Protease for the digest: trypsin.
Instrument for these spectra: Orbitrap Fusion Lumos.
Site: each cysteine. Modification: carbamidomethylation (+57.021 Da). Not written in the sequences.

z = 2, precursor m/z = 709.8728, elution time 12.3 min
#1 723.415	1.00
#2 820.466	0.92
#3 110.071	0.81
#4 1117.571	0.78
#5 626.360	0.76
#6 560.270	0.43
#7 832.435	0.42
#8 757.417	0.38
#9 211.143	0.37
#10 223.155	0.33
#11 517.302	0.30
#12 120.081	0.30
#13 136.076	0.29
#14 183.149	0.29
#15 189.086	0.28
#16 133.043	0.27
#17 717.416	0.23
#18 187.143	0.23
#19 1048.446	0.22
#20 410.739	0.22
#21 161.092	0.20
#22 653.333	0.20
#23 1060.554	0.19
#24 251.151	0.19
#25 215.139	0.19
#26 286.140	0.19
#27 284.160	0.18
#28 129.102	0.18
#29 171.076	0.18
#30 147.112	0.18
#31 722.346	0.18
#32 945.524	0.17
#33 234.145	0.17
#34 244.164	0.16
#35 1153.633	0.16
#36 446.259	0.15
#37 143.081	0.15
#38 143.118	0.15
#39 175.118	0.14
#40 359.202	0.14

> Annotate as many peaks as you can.
147.112 (y1), 446.259 (y4), 517.302 (y5), 717.416 (y7), 832.435 (y8), 945.524 (y9), 1060.554 (y10), 1117.571 (y11), 189.086 (b2), 129.102 (y1-H2O), 171.076 (b2-H2O), 284.160 (b3-H2O), 161.092 (a2), 286.140 (int(LGD))

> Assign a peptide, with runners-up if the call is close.
STLGDLDTVAGLEK (confidence 99%)

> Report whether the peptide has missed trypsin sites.
No missed cleavages.

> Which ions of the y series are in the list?
y1, y4, y5, y7, y8, y9, y10 and y11.

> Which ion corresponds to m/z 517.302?
At m/z 517.302: y5, corresponding to the last 5 residues (AGLEK), charge 1+.

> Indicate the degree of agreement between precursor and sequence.
From the calculated m/z, 709.8723, an error of +0.7 ppm follows.